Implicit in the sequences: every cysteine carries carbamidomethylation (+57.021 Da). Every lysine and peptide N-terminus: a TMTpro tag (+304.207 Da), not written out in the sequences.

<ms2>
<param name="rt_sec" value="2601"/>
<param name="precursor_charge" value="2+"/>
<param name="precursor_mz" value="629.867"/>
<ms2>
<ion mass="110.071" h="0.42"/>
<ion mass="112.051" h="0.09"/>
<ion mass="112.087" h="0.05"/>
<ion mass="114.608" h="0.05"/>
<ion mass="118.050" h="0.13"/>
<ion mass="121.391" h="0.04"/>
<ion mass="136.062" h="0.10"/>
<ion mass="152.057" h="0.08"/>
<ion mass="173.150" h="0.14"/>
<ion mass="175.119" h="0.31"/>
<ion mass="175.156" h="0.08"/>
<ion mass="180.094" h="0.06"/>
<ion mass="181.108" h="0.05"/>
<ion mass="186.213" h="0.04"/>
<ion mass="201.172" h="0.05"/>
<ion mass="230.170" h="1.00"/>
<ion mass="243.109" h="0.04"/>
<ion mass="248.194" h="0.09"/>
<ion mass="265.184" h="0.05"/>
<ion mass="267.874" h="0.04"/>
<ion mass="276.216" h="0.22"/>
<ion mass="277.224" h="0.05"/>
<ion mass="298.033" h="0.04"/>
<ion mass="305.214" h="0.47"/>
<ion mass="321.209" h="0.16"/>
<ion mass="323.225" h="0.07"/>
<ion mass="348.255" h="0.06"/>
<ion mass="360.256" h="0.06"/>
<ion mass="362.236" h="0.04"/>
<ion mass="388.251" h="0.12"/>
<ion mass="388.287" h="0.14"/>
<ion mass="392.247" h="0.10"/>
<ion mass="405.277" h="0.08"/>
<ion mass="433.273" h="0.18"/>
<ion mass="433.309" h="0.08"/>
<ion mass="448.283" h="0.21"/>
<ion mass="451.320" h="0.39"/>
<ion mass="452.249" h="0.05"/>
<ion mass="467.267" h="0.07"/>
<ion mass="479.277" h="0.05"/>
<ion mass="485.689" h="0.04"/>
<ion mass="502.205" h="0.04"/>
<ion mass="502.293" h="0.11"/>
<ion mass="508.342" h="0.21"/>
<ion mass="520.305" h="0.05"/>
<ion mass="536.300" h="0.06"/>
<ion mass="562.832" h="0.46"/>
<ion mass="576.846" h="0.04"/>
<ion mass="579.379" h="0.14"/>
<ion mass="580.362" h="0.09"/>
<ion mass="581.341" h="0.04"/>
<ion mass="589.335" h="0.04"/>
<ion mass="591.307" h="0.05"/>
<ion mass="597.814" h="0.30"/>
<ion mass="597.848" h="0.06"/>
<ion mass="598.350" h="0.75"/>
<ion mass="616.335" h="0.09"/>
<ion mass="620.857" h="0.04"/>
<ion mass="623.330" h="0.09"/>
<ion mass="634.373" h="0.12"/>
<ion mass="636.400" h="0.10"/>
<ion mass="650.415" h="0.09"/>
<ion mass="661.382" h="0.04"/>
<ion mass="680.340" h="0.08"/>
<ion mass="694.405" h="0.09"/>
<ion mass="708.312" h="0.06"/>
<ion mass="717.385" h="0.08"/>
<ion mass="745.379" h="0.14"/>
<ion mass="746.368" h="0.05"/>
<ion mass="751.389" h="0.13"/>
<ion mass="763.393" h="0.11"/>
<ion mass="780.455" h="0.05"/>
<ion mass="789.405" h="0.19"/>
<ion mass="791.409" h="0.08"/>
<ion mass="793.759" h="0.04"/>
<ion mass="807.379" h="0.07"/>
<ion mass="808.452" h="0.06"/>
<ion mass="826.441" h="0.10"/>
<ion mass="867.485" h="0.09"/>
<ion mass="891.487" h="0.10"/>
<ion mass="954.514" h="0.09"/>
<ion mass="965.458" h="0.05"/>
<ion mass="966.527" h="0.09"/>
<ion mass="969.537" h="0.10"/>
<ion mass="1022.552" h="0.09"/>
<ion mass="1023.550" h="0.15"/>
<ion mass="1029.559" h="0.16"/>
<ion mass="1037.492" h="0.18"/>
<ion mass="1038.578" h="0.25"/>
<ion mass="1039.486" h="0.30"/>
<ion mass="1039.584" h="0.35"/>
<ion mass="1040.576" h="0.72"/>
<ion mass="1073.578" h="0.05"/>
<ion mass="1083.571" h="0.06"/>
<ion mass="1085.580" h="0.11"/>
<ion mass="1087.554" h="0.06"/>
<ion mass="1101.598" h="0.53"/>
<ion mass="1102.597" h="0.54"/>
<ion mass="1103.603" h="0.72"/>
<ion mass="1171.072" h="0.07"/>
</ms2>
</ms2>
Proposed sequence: SSGSGAGK
Reliability: high, 90%
Modified residues: only the fixed ones; Chemical formula: C40[13C]14H93N11[15N]4O18; Calculated mass: 1257.7174 Da; Share of listed intensity explained: 13%; Bond coverage: 7 of 7; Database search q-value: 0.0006; From protein: Prefoldin subunit 2 (PFDN2, Q9UHV9); Observed mass: 1257.719 Da
Peak assignments: 305.214 [whole tag] | 392.247 [b1] | 433.309 [y1-H2O] | 451.320 [y1] | 479.277 [b2] | 508.342 [y2] | 536.300 [b3] | 579.379 [y3] | 620.857 [prec-H2O++] | 623.330 [b4] | 636.400 [y4] | 751.389 [b6] | 780.455 [y6] | 867.485 [y7]

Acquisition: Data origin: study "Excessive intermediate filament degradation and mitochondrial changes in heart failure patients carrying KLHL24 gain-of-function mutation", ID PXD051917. The sample material stems from Homo sapiens. Proteolysis was carried out with trypsin. The mass spectrometer used was Orbitrap Exploris 480, with HCD as the fragmentation method.